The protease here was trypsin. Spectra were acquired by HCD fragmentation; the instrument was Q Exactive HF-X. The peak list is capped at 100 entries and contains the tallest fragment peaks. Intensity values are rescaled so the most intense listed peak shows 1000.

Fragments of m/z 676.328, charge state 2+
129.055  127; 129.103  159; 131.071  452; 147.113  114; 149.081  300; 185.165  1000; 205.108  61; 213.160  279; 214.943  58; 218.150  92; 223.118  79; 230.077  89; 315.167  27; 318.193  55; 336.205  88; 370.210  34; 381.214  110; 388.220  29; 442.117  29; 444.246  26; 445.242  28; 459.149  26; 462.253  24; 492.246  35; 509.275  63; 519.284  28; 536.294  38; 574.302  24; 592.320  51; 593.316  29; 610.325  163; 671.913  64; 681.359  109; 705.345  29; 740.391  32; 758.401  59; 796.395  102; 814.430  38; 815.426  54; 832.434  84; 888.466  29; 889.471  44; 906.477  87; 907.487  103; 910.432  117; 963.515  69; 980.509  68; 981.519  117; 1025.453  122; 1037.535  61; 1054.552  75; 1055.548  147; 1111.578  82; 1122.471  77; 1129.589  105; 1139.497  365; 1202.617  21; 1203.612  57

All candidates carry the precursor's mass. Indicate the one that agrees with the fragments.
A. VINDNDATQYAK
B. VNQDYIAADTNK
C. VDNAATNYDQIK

Best fit: A

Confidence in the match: almost certain, 99%
Fragment annotation: a2 185.165 | y10 1139.497 | b2 213.160 | y5 610.325 | y1-H2O 129.103 | y9 1025.453 | y8 910.432 | y1 147.113 | y3 381.214 | y6 681.359 | y7 796.395 | y2 218.150 | int(ND) 230.077 | y10-NH3 1122.471 | y4 509.275 | y5-H2O 592.320 | y4-NH3 492.246 | int(NDND) 459.149